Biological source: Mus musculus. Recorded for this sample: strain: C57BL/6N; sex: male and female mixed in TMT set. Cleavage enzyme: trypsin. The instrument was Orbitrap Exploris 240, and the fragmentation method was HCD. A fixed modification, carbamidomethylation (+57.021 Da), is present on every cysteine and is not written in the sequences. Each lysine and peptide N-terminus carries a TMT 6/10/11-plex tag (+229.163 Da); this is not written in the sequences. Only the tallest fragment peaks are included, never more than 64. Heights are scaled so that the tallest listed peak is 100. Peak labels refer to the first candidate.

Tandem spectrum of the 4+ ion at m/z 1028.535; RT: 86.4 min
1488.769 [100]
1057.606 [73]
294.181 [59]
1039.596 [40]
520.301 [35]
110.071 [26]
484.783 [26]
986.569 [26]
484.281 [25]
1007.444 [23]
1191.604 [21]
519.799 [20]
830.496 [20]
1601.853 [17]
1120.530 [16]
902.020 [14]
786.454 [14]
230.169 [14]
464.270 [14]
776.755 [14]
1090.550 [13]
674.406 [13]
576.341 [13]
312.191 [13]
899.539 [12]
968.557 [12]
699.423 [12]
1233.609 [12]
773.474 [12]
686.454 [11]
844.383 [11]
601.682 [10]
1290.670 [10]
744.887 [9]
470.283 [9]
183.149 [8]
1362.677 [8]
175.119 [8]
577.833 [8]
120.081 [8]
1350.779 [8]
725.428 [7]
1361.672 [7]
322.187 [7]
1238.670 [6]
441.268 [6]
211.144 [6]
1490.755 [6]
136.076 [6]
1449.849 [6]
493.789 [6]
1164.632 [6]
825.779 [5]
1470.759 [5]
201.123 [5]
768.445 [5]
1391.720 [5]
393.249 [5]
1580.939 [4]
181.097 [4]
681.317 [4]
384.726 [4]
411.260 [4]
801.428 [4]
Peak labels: y1+ 175.119 | y2+ 322.187 | y5+ 681.317 | y6+ 844.383 | y7+ 1007.444 | y8+ 1120.530 | y9+ 1233.609 | y10+ 1361.672 | b2+ 464.270 | b4+ 674.406 | b5+ 773.474 | b6+ 830.496 | b7++ 484.281 | b8++ 519.799 | b9++ 576.341 | b12++ 902.020 | b12+++ 601.682 | b17++ 1164.632 | b17+++ 776.755 | b18+++ 825.779 | Imm-H 110.071 | Imm-F 120.081 | Imm-Y 136.076 | intact tag 230.169 | b7++ 13C 484.783 | y10+ 13C 1362.677
Matches:
- AYPLVGHALYMKPNNAEFFQQLIYYTEEFR, 99%
Elemental formula: C189[13C]8H286N42[15N]2O50S; Bonds covered: 18 of 29; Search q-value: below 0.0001; Measured neutral mass: 4110.111 Da; Order not fixed by the main ion series: A1-Y2, P3-L4, Y10-K12, P13-E17, F19-Q20, T26-E28